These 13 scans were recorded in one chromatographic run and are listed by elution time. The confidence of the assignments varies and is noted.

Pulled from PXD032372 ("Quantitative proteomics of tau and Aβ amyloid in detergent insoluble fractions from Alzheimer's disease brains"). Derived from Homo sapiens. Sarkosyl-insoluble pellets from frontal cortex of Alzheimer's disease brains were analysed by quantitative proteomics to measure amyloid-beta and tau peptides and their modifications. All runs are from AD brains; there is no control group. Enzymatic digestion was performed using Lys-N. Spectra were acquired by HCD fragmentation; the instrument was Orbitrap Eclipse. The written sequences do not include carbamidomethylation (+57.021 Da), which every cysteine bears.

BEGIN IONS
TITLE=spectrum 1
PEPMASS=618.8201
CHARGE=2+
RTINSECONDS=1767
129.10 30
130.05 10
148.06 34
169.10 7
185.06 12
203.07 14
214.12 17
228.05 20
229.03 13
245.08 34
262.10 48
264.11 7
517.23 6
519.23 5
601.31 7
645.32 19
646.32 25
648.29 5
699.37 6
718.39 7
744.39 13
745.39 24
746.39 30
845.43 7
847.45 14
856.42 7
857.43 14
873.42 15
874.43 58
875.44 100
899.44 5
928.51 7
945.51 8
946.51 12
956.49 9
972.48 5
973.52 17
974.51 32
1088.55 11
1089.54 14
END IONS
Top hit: no reliable match

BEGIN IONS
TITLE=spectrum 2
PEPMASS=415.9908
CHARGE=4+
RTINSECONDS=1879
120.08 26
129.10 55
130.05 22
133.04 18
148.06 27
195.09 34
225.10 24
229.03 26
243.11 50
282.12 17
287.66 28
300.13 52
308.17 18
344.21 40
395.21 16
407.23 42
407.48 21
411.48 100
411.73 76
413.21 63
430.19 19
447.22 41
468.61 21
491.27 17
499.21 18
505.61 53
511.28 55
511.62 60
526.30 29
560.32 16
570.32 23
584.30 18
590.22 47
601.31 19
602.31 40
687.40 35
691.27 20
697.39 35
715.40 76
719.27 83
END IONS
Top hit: unidentified
Several fragments fit a peptide of similar m/z: KGDECELLGHS (3+, m/z 415.52): y2 243.11, y3 300.13, y4 413.21, b4 430.19, y5 526.30, b5 590.22, b6 719.27

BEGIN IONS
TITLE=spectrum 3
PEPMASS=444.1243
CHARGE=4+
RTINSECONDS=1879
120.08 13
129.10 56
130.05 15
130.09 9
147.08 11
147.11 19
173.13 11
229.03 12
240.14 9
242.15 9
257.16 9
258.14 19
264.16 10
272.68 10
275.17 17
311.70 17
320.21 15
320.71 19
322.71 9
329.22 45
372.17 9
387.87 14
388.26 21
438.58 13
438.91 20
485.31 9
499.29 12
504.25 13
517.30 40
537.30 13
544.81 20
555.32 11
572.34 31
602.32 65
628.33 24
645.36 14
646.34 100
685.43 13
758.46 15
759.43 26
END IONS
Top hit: none found
Several fragments fit a peptide of similar m/z: KKDLSLEEIQK (3+, m/z 444.26): y1 147.11, y2 275.17, y3 388.26, b4 485.31, y4 517.30, b5 572.34, y5 646.34, b6 685.43

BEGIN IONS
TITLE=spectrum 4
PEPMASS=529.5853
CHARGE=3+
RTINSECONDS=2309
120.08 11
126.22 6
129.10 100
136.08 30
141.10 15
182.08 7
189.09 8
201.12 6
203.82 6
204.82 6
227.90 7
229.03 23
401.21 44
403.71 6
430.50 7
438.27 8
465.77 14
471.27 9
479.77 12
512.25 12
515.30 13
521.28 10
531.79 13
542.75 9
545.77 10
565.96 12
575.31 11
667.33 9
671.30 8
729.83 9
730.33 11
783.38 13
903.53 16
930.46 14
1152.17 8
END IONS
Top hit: unassigned

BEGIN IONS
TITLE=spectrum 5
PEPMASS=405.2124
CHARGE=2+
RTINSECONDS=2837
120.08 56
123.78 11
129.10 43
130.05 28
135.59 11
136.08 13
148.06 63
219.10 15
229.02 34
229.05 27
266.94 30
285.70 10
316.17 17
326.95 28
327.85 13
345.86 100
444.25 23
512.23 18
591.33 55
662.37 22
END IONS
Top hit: KPAFFAE (confidence 75%)
Ion assignments:
148.06 y1
120.08 imm(F)
591.33 b5
130.05 y1-H2O
444.25 b4
662.37 b6
316.17 PAF internal
219.10 y2

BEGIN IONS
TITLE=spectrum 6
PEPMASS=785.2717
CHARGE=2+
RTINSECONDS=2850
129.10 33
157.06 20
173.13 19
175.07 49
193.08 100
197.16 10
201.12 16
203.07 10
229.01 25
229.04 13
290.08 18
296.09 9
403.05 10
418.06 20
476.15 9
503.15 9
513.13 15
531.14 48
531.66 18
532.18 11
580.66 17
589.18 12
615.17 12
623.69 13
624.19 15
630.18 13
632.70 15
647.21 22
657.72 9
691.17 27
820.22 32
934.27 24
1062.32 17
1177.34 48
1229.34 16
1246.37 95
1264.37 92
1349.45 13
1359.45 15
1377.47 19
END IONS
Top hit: unidentified

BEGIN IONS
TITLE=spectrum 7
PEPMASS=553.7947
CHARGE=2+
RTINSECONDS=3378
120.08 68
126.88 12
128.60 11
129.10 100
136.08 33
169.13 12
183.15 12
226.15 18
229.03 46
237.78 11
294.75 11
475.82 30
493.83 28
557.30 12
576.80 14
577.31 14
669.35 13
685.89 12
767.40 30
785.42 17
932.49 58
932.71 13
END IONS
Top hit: KGGPGSTLSFVG (confidence 90%)
Error: -1.7 ppm; Protein's organism: Homo sapiens
Ion assignments:
120.08 imm(F)
932.49 b10
767.40 y8
785.42 b9

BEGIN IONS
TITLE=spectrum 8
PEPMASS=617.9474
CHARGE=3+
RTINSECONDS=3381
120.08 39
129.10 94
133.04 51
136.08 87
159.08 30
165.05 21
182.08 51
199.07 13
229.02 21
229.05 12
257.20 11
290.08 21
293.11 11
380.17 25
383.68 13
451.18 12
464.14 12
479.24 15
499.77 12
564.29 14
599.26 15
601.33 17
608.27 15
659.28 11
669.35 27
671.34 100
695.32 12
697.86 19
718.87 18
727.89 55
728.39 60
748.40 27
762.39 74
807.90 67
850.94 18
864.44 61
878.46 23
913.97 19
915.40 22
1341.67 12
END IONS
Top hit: none found

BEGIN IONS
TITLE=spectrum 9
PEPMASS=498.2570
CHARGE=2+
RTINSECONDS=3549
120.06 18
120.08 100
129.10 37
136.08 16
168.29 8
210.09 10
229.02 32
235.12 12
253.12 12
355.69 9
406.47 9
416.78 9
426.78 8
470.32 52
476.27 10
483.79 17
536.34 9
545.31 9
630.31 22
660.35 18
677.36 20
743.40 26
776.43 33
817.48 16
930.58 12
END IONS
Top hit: no peptide assigned

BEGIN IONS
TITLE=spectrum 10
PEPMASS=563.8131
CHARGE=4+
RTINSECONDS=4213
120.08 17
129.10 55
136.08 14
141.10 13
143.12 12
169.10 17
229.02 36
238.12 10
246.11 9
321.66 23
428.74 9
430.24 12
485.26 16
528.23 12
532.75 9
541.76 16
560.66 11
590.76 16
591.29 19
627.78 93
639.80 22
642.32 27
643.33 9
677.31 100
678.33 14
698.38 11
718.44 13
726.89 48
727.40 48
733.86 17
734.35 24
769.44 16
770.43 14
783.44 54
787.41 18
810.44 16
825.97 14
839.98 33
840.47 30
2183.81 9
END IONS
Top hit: not identified

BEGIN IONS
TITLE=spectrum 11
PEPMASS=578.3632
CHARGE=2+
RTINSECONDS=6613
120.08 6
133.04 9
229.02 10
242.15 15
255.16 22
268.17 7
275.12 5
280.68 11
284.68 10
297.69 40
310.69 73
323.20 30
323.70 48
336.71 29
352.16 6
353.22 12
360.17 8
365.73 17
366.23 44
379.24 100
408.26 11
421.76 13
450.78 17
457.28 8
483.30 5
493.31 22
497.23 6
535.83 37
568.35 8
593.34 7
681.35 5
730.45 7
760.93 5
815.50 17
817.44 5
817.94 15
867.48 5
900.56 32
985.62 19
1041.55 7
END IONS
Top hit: none found

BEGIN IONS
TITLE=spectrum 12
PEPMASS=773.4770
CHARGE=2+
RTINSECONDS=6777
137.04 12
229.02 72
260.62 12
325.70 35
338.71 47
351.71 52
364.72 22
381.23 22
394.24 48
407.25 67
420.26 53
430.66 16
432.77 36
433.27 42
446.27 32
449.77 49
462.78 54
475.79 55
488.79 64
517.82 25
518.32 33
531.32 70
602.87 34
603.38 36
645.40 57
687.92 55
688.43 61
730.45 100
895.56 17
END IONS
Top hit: no reliable match

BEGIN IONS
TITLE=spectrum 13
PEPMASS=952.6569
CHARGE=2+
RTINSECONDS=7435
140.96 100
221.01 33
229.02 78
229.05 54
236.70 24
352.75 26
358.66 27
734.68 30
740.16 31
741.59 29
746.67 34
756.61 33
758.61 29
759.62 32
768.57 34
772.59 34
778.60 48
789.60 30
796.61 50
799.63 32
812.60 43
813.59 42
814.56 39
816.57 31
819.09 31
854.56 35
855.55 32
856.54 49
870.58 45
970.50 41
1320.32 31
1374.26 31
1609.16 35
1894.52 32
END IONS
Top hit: no confident match